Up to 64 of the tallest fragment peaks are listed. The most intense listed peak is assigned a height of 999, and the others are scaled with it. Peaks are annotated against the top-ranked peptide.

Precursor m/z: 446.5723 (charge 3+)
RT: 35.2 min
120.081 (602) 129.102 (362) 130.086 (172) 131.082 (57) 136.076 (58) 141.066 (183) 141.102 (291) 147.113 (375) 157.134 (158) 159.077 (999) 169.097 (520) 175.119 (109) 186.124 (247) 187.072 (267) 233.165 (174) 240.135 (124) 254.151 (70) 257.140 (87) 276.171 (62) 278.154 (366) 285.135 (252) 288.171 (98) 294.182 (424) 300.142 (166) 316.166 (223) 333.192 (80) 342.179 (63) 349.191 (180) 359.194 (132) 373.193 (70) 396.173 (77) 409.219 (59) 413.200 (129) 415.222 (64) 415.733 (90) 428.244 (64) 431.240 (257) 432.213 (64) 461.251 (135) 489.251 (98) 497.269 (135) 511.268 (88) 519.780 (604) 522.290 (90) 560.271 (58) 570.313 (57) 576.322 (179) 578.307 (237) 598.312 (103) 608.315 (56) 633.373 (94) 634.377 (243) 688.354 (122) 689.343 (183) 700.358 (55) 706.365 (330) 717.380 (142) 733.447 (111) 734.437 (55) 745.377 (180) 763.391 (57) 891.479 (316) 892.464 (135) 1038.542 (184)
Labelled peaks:
| m/z | ion |
|---|---|
| 120.081 | immonium F |
| 129.102 | y1-18 |
| 130.086 | y1-17 |
| 147.113 | y1 |
| 159.077 | a2 |
| 187.072 | b2 |
| 257.140 | internal-FH-28 |
| 276.171 | y2-18 |
| 285.135 | internal-FH |
| 294.182 | y2 |
| 333.192 | internal-FK(cam) |
| 431.240 | y3 |
| 461.251 | internal-FK(cam)Q |
| 511.268 | y7-17(2+) |
| 519.780 | y7(2+) |
| 576.322 | y8(2+) |
| 578.307 | y4 |
| 598.312 | internal-K(cam)QFH |
| 608.315 | internal-FK(cam)QF |
| 689.343 | y5-17 |
| 706.365 | y5 |
| 891.479 | y6 |
| 1038.542 | y7 |
Proposed sequence: DAIFK(cam)QFHFK (75%)
Precursor neutral mass: 1336.695 Da

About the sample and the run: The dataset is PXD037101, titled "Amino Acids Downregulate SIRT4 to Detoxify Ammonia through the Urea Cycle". Source organism: Mus musculus. Experimental condition: material: liver; extract: carbamyl-lysine peptide immunoenrichment. Proteins were digested with trypsin. Fragmentation was carried out by HCD, with Orbitrap Fusion Lumos as the instrument.